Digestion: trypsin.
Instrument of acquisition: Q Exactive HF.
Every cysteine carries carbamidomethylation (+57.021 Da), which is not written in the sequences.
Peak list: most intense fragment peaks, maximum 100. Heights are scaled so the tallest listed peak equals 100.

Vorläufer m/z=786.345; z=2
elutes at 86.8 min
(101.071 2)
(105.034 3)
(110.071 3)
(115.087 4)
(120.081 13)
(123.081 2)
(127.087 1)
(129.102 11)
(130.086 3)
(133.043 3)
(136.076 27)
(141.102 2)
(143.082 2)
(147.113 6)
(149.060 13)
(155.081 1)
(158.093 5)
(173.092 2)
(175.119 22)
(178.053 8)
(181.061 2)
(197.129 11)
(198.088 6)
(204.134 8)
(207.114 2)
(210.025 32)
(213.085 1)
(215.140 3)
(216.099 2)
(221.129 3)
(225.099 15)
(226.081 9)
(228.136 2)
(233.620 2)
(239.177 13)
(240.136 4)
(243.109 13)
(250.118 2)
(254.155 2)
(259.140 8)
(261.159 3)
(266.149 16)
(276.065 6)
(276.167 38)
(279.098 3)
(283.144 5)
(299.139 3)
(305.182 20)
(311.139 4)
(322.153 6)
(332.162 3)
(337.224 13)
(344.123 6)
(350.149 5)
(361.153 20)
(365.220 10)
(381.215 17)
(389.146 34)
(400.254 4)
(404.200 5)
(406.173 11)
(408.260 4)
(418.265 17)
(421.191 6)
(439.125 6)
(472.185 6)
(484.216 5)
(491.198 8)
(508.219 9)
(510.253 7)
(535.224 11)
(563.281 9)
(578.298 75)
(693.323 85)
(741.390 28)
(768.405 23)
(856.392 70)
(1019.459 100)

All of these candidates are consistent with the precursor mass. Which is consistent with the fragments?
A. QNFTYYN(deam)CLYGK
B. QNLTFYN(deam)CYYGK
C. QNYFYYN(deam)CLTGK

Answer: C
Matched fragment ions of the b and y series: 3 for A, 3 for B and 10 for C.

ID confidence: very high, 99%
Ion assignments:
y1 +K 147.113
y2 +G 204.134
y3 +T 305.182
y4 +L 418.265
y5 +C 578.298
y6 +N(deam) 693.323
y7 +Y 856.392
y8 +Y 1019.459
b2 +QN 243.109
b3 +Y 406.173
y1-H2O 129.102
y1-NH3 130.086
y4-H2O 400.254
b2-H2O 225.099
b2-NH3 226.081
b3-NH3 389.146
b4-H2O 535.224
a1 101.071
internal LT-H2O 197.129
internal LT 215.140
internal N(deam)C 276.065
internal YN(deam) 279.098
internal YF-CO 283.144
internal YF 311.139
internal YN(deam)C 439.125
Imm-F 120.081
Imm-C(cam) 133.043
Imm-Y 136.076